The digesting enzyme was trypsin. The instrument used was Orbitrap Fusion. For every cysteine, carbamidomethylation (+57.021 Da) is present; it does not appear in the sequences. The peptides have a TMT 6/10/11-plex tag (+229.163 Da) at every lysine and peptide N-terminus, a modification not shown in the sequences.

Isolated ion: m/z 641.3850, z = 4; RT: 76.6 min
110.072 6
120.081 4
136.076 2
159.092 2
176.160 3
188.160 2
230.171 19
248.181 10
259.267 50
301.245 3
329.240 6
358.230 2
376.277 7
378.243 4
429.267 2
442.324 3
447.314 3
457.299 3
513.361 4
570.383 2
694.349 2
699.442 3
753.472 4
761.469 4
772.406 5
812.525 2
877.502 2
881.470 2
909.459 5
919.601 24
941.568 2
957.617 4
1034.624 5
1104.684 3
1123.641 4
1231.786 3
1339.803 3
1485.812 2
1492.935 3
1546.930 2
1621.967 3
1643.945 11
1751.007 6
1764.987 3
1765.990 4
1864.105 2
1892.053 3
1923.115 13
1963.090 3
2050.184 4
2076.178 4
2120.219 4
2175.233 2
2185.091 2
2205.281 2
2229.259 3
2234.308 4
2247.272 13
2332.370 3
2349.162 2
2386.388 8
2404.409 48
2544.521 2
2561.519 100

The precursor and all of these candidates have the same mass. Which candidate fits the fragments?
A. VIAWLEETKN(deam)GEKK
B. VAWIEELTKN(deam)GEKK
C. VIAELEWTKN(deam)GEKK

Final answer: A, VIAWLEETKN(deam)GEKK.

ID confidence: very high, 99%
Marked peaks:
159.092,immonium W
230.171,tag ion
301.245,a1
329.240,b1
376.277,y1
442.324,b2
513.361,b3
699.442,b4
812.525,b5
919.601,y4
941.568,b6
1034.624,y5
1492.935,y7
1621.967,y8
1643.945,b10
1751.007,y9
1864.105,y10
2050.184,y11
2234.308,y13